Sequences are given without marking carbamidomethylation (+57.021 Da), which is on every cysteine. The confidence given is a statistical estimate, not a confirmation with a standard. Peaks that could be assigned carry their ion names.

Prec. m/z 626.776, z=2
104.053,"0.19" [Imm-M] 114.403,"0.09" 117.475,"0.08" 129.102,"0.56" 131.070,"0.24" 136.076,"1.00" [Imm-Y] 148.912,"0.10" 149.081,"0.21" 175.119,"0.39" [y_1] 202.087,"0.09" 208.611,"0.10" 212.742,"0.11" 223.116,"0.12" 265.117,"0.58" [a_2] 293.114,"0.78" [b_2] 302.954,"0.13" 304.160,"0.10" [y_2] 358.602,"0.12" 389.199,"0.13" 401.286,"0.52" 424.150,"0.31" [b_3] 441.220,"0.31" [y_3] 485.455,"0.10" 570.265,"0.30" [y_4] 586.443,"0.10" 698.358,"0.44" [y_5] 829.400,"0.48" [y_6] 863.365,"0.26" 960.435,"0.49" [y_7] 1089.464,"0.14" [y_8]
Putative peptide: YEMMKEHER
Chance of being right: 99%
Other contenders: none close
Matched intensity: 64%
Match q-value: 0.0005
Organism: Homo sapiens
Measured neutral mass: 1251.537 Da
Order not fixed by the main ion series: none

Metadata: Organism(s): Homo sapiens. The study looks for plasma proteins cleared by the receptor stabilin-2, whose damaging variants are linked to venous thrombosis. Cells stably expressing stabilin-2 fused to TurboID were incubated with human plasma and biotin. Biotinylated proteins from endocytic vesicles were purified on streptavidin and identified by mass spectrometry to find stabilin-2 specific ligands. Conditions of this sample: material: cultured cells incubated with human plasma; treatment: human plasma and biotin (TurboID proximity labeling); extract: streptavidin pull-down of biotinylated proteins. The proteins underwent trypsin digestion. The mass spectrometer used was Q Exactive, with HCD as the fragmentation method.